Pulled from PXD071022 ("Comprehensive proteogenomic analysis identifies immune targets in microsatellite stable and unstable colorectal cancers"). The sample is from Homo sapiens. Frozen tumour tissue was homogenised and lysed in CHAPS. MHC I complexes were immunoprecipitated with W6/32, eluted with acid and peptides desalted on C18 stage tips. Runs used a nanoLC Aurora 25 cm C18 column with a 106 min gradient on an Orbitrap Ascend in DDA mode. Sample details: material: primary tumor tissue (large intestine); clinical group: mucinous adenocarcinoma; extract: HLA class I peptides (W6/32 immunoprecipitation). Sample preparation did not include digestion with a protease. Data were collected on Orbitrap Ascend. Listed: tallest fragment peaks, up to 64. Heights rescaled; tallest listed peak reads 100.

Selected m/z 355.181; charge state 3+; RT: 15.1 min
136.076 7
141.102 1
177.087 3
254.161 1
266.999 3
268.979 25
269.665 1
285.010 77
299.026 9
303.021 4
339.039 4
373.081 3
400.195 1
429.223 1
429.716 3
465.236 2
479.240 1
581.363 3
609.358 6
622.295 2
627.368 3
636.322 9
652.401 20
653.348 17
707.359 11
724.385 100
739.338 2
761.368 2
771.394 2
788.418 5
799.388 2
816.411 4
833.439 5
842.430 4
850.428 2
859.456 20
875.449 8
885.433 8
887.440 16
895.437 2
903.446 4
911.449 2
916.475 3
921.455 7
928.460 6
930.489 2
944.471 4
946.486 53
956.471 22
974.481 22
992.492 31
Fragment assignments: b7 724.385, a9 946.486, y9 992.492, b9 974.481, b9-18 956.471, PRAGRD internal 653.348, b7-17 707.359, immonium Y 136.076, b6 609.358, y2 177.087, a6 581.363, y8 895.437, y7 739.338, AGRD internal 400.195, PR internal 254.161, a2 141.102
Best match: APRAGRDYSA
Chance of being right: 99%
Lower-ranked matches: nothing close
Modified residues: none; Elemental formula: C44H70N16O15; Calculated monoisotopic mass: 1062.5207 Da; Matched intensity: 51%; Cleavages seen: 7 of 9; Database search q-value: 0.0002; Source protein: Keratin, type I cytoskeletal 20 (KRT20, P35900); Residues: 110-119; Species: Homo sapiens; Observed mass: 1062.521 Da